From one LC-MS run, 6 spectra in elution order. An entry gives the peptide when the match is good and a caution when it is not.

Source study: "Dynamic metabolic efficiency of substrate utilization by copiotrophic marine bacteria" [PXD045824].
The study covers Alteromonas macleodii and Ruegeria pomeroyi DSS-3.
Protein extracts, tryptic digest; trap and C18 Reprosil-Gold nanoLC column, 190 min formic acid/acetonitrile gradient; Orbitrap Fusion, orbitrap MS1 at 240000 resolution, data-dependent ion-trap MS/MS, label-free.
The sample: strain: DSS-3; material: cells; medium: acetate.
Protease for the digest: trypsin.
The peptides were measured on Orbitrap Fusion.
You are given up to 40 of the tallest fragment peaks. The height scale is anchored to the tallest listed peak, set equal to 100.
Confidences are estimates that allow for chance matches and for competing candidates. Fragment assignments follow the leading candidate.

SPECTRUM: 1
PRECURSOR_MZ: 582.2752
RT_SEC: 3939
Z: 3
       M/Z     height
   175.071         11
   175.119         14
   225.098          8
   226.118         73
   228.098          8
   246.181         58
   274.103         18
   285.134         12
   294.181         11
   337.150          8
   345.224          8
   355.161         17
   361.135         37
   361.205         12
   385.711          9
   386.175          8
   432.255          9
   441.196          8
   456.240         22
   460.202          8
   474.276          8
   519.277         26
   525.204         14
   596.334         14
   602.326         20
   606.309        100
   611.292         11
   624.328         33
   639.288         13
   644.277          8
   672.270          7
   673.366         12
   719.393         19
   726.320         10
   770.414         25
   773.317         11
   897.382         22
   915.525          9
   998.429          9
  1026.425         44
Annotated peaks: y2 +VK = 246.181 | y3 +D = 361.205 | y5 +SA = 519.277 | y6 +S = 606.309 | y7 +L = 719.393 | b4 = 355.161 | b6 +FH = 639.288 | b7 +S = 726.320 | b9 +GN = 897.382 | b10 +E = 1026.425 | b4-H2O = 337.150 | a3 = 226.118 | a6 = 611.292 | a10 = 998.429 | internal SS = 175.071 | internal HS = 225.098 | internal SAD = 274.103 | internal FH = 285.134 | internal SSAD = 361.135
Proposed sequence: D[Dehydrated]GVTFHSGNELSSADVK, probability 0.65; or DGVT[Dehydrated]FHSGNELSSADVK, probability 0.20
The fragments leave the site open.
Precursor neutral mass: 1743.804 Da

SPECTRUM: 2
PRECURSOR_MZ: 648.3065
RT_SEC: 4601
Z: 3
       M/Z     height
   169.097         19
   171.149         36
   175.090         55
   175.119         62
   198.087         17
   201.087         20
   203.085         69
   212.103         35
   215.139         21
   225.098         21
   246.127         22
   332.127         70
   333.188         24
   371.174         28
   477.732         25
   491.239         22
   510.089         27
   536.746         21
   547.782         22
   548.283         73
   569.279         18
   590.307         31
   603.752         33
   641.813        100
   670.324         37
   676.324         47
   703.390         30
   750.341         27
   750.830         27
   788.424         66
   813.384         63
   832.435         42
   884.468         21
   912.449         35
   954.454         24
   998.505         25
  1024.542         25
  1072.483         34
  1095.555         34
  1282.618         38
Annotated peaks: y1 +R = 175.119 | y5 = 569.279 | y6 +T = 670.324
Proposed sequence: NMDHTLSLC[Carbamidomethyl]SITHEGAR with an M+1 precursor, probability 0.60
Precursor neutral mass: 1941.898 Da (M+1 peak)

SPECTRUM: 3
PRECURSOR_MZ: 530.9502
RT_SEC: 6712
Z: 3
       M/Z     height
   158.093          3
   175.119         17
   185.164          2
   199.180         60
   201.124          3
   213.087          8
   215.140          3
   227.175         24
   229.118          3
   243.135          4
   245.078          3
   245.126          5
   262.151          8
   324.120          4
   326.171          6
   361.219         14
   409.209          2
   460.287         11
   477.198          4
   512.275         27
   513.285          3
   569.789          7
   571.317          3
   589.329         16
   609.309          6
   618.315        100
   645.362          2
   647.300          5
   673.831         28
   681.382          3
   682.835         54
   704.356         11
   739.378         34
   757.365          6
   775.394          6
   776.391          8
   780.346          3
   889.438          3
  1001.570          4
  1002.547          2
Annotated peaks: y1 +R = 175.119 | y2 +S = 262.151 | y3 +V = 361.219 | y4 +V = 460.287 | y5 +E = 589.329 | y6 +D = 704.356 | y7 +A = 775.394 | y9 +LL = 1001.570 | y10^2 +D[Cation:Na] = 569.789 | y11^2 +P = 618.315 | y12^2 +E = 682.835 | y13^2 +L = 739.378 | b2 +LL = 227.175 | y1-NH3 = 158.093 | y2-NH3 = 245.126 | y5-H2O = 571.317 | y11-H2O^2 = 609.309 | y12-H2O^2 = 673.831 | a2 = 199.180 | internal EV-CO = 201.124 | internal LE-CO = 215.140 | internal EV = 229.118 | internal LE = 243.135 | internal DE = 245.078 | internal LEPD[Cation:Na] = 477.198 | internal PD[Cation:Na]LLAD = 647.300
Proposed sequence: LLEPDLLADEVVSR with a sodium ion in place of a proton (+21.982 Da) (unlocalised), probability 0.90
Precursor neutral mass: 1589.829 Da

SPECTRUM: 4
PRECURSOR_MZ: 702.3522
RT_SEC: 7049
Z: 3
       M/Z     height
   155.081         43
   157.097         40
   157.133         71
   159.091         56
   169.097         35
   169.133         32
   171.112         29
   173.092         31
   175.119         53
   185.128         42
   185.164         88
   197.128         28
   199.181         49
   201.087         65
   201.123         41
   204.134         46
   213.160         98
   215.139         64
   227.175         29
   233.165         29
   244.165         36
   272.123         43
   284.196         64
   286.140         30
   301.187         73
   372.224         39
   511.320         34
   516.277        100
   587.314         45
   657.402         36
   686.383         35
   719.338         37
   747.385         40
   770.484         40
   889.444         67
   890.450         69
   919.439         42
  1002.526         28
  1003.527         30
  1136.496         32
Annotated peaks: y2 +GK = 204.134 | y6 = 516.277 | y7 +A = 587.314 | y8 +V = 686.383 | b2 +GV = 157.097 | b3 +D = 272.123 | b11 = 1136.496
Proposed sequence: GVDLSVEPGEMVALVAPSGAGK, carrying a sodium ion in place of a proton (+21.982 Da) at an undetermined site, probability 0.40
Precursor neutral mass: 2104.035 Da

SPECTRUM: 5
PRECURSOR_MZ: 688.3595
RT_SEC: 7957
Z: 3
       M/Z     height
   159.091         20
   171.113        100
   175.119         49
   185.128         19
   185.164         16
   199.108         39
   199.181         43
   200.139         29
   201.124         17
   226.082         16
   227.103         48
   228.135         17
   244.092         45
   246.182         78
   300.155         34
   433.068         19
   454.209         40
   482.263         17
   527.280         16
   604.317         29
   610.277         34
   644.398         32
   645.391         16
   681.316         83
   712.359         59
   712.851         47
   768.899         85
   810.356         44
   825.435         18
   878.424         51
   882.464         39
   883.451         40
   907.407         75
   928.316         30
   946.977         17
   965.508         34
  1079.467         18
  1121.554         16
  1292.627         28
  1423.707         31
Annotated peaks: y2 +VK = 246.182 | y6 = 644.398 | y11^2 = 604.317 | y13 +TD = 1423.707 | y13^2 = 712.359 | y14^2 +I = 768.899 | y15^2 +L = 825.435 | y16^2 +N = 882.464 | y17^2 +E = 946.977 | b2 +GL = 171.113 | b3 +E = 300.155 | b5 +NL = 527.280
Proposed sequence: GLENLITDLEANNGELVVK and a sodium ion in place of a proton (+21.982 Da), position not fixed by the fragments, probability 0.40
Precursor neutral mass: 2062.057 Da

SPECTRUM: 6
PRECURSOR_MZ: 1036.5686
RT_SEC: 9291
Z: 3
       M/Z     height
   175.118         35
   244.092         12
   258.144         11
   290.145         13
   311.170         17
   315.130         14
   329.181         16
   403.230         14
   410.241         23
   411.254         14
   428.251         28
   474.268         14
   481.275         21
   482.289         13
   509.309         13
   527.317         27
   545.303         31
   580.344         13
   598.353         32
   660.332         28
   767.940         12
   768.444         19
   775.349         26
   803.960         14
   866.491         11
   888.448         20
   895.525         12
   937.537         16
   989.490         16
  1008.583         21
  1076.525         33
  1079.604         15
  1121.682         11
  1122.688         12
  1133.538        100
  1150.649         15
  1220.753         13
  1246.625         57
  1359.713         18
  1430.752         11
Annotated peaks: y1 +R = 175.118 | y2 +D = 290.145 | y3 +L = 403.230 | y4 +A = 474.268 | y5 +A = 545.303 | y6 +D = 660.332 | y7 +D = 775.349 | y8 +L = 888.448 | y9 +T = 989.490 | y10 +S = 1076.525 | y11 +G = 1133.538 | y12 +I = 1246.625 | y13 +I = 1359.713 | y14 +A = 1430.752 | b5 = 428.251 | b6 +V = 527.317 | b7 +A = 598.353 | b10 +PTV = 895.525 | b12 +LL = 1121.682 | b13 +V = 1220.753 | b5-H2O = 410.241 | b6-H2O = 509.309 | b7-H2O = 580.344 | internal QD = 244.092 | internal SLG = 258.144 | internal QDA = 315.130 | internal SLGA = 329.181 | b12 13C = 1122.688
Proposed sequence: VSLGAVAPTVLLVQDAAAAIIGSTLDDAALDR with an M+1 precursor, probability 0.85; or VSLGAVAPTVLLVQ[Deamidated]DAAAAIIGSTLDDAALDR, probability 0.10
The extra dalton could be deamidation or an isotope peak.
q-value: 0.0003
Precursor neutral mass: 3106.684 Da (M+1 peak)
Order not fixed by the main ion series: V1-A5, P8-V10, Q14-A18